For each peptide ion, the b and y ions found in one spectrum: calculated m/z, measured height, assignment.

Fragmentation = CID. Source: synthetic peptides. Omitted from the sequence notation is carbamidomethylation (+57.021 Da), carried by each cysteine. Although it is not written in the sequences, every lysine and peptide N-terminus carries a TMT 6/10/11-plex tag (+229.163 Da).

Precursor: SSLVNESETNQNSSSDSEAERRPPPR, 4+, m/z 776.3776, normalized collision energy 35
260.16   4 = y6 3+
272.17   2 = y2
311.69   1 = y5 2+
317.20   1 = b1
326.86   3 = y8 3+
369.22   4 = y3
389.74   19 = y6 2+
398.88   51 = y10 3+
404.23   8 = b2
437.23   1 = y11 3+
454.26   2 = y7 2+
466.28   20 = y4
489.78   16 = y8 2+
495.25   3 = y13 3+
517.32   52 = b3
524.26   4 = y14 3+
554.30   4 = y9 2+
562.27   7 = y15 3+
597.82   65 = y10 2+
604.96   6 = y16 3+
616.39   100 = b4
622.38   2 = y5
642.97   28 = y17 3+
655.33   9 = y11 2+
676.65   84 = y18 3+
698.85   13 = y12 2+
719.67   30 = y19 3+
730.43   61 = b5
742.37   55 = y13 2+
748.68   67 = y20 3+
785.88   11 = y14 2+
791.69   5 = y21 3+
829.71   27 = y22 3+
842.90   76 = y15 2+
859.47   57 = b6
862.73   5 = y23 3+
879.74   26 = b22 3+
900.43   4 = y24 3+
907.52   34 = y7
929.44   12 = y25 3+
944.45   2 = b24 3+
946.50   34 = b7
963.95   74 = y17 2+
976.80   5 = b25 3+
978.56   1 = y8
1014.48   62 = y18 2+
1075.55   37 = b8
1079.00   33 = y19 2+
1122.52   34 = y20 2+
1176.59   26 = b9
1187.04   4 = y21 2+
1194.63   3 = y10
1244.06   5 = y22 2+
1290.64   8 = b10
1393.65   3 = y25 2+
1396.69   2 = y12
1418.70   3 = b11
1908.86   9 = b16

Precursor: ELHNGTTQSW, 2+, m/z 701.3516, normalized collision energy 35
205.10   2 = y1
292.13   8 = y2
359.21   11 = b1
390.71   11 = b5 2+
420.19   4 = y3
441.24   17 = b6 2+
465.71   8 = y8 2+
472.30   16 = b2
491.76   21 = b7 2+
521.24   7 = y4
522.25   10 = y9 2+
555.79   100 = b8 2+
599.31   93 = b9 2+
609.36   59 = b3
622.28   5 = y5
679.30   26 = y6
723.40   22 = b4
780.42   12 = b5
793.35   12 = y7
881.47   27 = b6
930.41   6 = y8
982.52   14 = b7
1043.49   6 = y9
1110.57   8 = b8
1197.61   1 = b9

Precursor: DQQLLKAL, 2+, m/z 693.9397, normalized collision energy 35
345.20   19 = b1
473.26   8 = b2
560.40   20 = y3
592.87   100 = b6 2+
601.31   20 = b3
628.39   38 = b7 2+
673.48   19 = y4
714.40   19 = b4
786.57   14 = y5
827.48   19 = b5
914.62   8 = y6
1042.68   14 = y7

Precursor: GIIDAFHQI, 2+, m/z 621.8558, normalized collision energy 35
260.16   3 = y2
397.22   12 = y3
400.28   3 = b2
478.76   10 = y8 2+
492.28   42 = b7 2+
513.36   4 = b3
544.29   3 = y4
556.31   100 = b8 2+
615.32   9 = y5
628.39   25 = b4
699.42   9 = b5
843.44   1 = y7
846.49   43 = b6
956.52   1 = y8
983.55   24 = b7

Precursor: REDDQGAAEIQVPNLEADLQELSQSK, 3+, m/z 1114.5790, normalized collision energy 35
373.19   2 = b4 2+
376.28   6 = y1
386.27   2 = b1
463.31   15 = y2
465.73   2 = b6 2+
501.25   5 = b7 2+
515.31   2 = b2
536.76   6 = b8 2+
591.37   9 = y3
601.29   33 = b9 2+
630.34   22 = b3
657.83   20 = b10 2+
678.40   35 = y4
721.86   89 = b11 2+
745.37   51 = b4
771.39   73 = b12 2+
791.48   24 = y5
795.43   1 = y12 2+
819.92   2 = b13 2+
852.45   1 = y13 2+
873.43   4 = b5
876.94   11 = b14 2+
900.98   41 = y14 2+
920.53   26 = y6
930.45   3 = b6
933.48   16 = b15 2+
950.51   11 = y15 2+
998.00   34 = b16 2+
1001.48   7 = b7
1014.54   2 = y16 2+
1033.52   11 = b17 2+
1048.58   23 = y7
1071.09   6 = y17 2+
1072.52   11 = b8
1091.03   46 = b18 2+
1147.58   15 = b19 2+
1161.67   44 = y8
1171.13   1 = y19 2+
1201.56   21 = b9
1211.61   13 = b20 2+
1276.13   20 = b21 2+
1276.69   42 = y9
1299.18   11 = y22 2+
1314.65   17 = b10
1332.67   36 = b22 2+
1347.73   30 = y10
1356.70   6 = y23 2+
1376.19   13 = b23 2+
1440.21   17 = b24 2+
1442.71   19 = b11
1476.77   19 = y11
1478.73   1 = y25 2+
1483.73   10 = b25 2+
1541.78   70 = b12
1589.86   5 = y12
1703.90   4 = y13
1752.87   2 = b14
1800.95   100 = y14
1865.96   2 = b15
1900.02   9 = y15
1995.00   2 = b16

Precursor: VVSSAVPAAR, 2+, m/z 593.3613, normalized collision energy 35
175.12   8 = y1
246.16   2 = y2
257.16   2 = y5 2+
329.24   51 = b1
379.71   4 = y8 2+
414.25   25 = y4
428.31   32 = b2
429.25   3 = y9 2+
513.31   9 = y5
515.34   14 = b3
584.35   48 = y6
602.37   7 = b4
671.38   37 = y7
673.41   40 = b5
758.42   57 = y8
772.48   94 = b6
857.48   100 = y9
940.57   9 = b8
1011.60   16 = b9

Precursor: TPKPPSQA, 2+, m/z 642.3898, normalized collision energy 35
331.22   50 = b1
402.20   3 = y4
428.27   3 = b2
441.79   8 = b4 2+
477.28   6 = y7 2+
490.32   2 = b5 2+
499.25   70 = y5
533.84   31 = b6 2+
597.87   61 = b7 2+
785.53   38 = b3
856.51   3 = y6
882.58   1 = b4
953.56   100 = y7